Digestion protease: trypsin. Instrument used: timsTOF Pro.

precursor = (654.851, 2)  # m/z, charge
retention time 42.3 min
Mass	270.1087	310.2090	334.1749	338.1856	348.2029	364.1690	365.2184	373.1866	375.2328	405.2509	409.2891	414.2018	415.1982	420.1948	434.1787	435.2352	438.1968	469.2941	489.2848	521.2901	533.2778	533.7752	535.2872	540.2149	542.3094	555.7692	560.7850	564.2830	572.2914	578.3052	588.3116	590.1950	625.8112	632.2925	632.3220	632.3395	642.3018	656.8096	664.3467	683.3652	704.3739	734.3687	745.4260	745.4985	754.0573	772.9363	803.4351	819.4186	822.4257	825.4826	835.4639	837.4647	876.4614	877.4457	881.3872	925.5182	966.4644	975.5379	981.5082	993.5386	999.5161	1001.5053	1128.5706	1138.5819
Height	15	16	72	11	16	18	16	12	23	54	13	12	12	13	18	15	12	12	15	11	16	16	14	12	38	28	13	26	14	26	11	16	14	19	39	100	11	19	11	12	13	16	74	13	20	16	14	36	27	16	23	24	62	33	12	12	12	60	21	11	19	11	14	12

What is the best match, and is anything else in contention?
VAYVMLDLTQR - 99%

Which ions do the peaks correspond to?
  334.1749 b3
  560.7850 y9-H2O²⁺
  564.2830 b5
  632.3395 y5
  745.4260 y6
  876.4614 y7
  975.5379 y8
  1138.5819 y9

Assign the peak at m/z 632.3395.
You are looking at y5 at m/z 632.3395, which corresponds to the last 5 residues (DLTQR), charge 1+.

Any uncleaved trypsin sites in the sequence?
No missed sites.